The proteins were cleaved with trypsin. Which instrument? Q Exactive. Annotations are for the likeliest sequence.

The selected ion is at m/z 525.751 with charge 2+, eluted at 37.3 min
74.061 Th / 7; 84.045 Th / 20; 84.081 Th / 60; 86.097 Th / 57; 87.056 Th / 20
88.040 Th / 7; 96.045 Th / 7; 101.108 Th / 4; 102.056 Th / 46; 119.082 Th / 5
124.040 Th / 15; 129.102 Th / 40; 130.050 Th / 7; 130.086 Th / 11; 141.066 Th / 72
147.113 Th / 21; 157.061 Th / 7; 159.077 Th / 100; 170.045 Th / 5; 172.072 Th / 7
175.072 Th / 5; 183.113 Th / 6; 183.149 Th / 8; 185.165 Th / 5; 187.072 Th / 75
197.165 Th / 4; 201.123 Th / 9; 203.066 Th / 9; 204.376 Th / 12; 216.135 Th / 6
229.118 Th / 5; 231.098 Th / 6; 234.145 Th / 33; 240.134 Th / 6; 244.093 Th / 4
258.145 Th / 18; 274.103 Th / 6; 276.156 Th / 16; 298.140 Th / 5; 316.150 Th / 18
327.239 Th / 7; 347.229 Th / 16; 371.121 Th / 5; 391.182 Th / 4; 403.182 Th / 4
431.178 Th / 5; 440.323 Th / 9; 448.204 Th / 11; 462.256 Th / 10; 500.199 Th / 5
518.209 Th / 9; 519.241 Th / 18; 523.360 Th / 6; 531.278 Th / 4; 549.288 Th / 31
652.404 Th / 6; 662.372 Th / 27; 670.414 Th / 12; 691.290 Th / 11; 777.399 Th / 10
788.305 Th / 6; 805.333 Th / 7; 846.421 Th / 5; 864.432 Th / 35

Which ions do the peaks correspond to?
y1 = 147.113, y2 = 234.145, y3 = 347.229, y4 = 462.256, y5 = 549.288, y6 = 662.372, y7 = 777.399, y8 = 864.432, b2 = 187.072, b3 = 274.103, y1-H2O = 129.102, y1-NH3 = 130.086, y2-H2O = 216.135, y5-H2O = 531.278, y8-H2O = 846.421, b4-H2O = 371.121, a2 = 159.077, internal SD-CO = 175.072, internal LS-H2O = 183.113, internal LS = 201.123, internal SD = 203.066, internal DL = 229.118, internal SDL-H2O = 298.140, internal SDL = 316.150, internal SDLS = 403.182, internal DLSD = 431.178, E-H2O immonium = 84.045, K-NH3 immonium = 84.081, L/I immonium = 86.097, D immonium = 88.040, K immonium = 101.108, E immonium = 102.056

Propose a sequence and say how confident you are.
GESDLSDISK
ID confidence: 99%

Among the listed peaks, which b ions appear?
b2 and b3.